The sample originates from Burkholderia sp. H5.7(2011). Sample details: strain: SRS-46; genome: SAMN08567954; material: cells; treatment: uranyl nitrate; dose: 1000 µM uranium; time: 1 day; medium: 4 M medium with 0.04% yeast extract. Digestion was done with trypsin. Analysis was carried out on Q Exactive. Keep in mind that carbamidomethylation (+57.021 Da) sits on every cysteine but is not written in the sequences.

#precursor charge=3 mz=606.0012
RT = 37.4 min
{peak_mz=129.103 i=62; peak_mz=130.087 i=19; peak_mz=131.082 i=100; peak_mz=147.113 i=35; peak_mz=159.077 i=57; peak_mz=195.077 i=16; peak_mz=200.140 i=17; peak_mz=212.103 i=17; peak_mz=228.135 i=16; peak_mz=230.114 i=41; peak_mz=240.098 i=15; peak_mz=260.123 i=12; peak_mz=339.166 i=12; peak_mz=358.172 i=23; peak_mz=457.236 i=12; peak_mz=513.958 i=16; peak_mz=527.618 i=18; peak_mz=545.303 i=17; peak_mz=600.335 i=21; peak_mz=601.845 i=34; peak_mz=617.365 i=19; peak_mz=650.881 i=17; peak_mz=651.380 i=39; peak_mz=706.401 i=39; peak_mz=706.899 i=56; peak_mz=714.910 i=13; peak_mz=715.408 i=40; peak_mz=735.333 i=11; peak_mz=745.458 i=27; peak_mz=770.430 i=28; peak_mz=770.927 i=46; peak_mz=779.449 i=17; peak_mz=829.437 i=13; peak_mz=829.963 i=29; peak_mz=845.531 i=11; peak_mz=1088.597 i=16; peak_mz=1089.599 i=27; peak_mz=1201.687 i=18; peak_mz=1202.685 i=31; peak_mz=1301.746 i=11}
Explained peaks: 129.10 -> y1-H2O | 130.09 -> y1-NH3 | 131.08 -> a2 | 147.11 -> y1 | 159.08 -> b2 | 260.12 -> b3 | 358.17 -> int(TQQ) | 600.34 -> prec-NH3+++ | 617.37 -> y5 | 650.88 -> y11++ | 706.40 -> y12-NH3++ | 706.90 -> y12-NH3++ M+1 | 714.91 -> y12++ | 745.46 -> y6 | 770.43 -> y13-NH3++ | 770.93 -> y13-NH3++ M+1 | 1088.60 -> y9 | 1201.69 -> y10
ID: SATQQVLDEVKQQTIK, 99%
Modified residues: none
Theoretical neutral mass: 1814.9738 Da
Error: +4.4 ppm
Intensity explained: 57%
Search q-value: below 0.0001
Measured neutral mass: 1814.982 Da
Residues the ladder does not order: S1-A2, D8-V10, Q12-I15